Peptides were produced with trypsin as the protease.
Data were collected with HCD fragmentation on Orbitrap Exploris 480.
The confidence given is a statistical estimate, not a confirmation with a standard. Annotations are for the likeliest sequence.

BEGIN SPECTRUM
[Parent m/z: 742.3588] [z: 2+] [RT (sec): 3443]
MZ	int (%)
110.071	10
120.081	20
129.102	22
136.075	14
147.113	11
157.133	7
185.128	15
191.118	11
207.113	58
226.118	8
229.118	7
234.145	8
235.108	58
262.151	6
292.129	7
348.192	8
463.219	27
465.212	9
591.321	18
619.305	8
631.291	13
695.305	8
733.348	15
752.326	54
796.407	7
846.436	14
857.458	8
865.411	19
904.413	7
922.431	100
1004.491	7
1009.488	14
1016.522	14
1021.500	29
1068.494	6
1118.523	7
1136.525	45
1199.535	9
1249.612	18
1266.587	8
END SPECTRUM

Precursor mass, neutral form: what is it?
Take the m/z, subtract 1.00728, multiply what remains by 2, and you get 1482.703 Da.

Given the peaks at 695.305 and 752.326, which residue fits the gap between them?
Peak-to-peak difference 57.021; matches glycine (G), residue mass 57.021.

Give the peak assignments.
147.113 y1 | 234.145 y2 | 465.212 y4 | 695.305 y6 | 752.326 y7 | 865.411 y8 | 922.431 y9 | 1021.500 y10 | 1136.525 y11 | 1249.612 y12 | 235.108 b2 | 348.192 b3 | 463.219 b4 | 619.305 b6 | 129.102 y1-H2O | 904.413 y9-H2O | 1118.523 y11-H2O | 207.113 a2 | 733.348 precursor-H2O++ | 229.118 internal ID | 120.081 immonium F

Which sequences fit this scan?
SFIDVGLGTEC[Carbamidomethyl]ASK (99%)

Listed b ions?
b2, b3, b4 and b6.